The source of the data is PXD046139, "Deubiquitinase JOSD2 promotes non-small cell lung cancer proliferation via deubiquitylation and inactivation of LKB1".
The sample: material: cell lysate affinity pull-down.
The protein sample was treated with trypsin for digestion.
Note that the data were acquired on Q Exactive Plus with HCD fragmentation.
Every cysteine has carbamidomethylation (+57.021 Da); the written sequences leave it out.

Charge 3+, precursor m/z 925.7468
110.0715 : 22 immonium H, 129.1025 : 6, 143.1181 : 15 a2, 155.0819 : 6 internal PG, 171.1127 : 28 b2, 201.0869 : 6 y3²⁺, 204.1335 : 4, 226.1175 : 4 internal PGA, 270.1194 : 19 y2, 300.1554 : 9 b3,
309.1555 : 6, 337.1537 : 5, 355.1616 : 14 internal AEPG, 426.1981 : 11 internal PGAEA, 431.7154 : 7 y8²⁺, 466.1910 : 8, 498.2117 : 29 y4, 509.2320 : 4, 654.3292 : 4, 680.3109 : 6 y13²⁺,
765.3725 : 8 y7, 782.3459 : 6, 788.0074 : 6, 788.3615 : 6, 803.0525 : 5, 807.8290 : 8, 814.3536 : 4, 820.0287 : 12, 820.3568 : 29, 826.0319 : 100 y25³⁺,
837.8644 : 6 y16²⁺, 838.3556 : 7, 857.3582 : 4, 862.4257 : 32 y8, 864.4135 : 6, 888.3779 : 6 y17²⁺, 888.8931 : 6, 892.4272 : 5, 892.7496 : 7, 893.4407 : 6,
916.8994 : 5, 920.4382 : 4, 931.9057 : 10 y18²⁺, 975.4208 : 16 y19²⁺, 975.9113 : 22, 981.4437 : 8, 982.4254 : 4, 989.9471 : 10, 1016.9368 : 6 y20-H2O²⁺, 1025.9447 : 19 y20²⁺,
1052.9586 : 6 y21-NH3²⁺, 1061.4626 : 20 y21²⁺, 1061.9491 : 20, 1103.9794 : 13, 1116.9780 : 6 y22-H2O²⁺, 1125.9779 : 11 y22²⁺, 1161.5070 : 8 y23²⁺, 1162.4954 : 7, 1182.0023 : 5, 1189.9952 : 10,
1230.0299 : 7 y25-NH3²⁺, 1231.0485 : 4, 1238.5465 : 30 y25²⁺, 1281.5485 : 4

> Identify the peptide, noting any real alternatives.
VAEPGAEATSSTGEESGSEHPPAVPMHN
Assignment confidence: 99%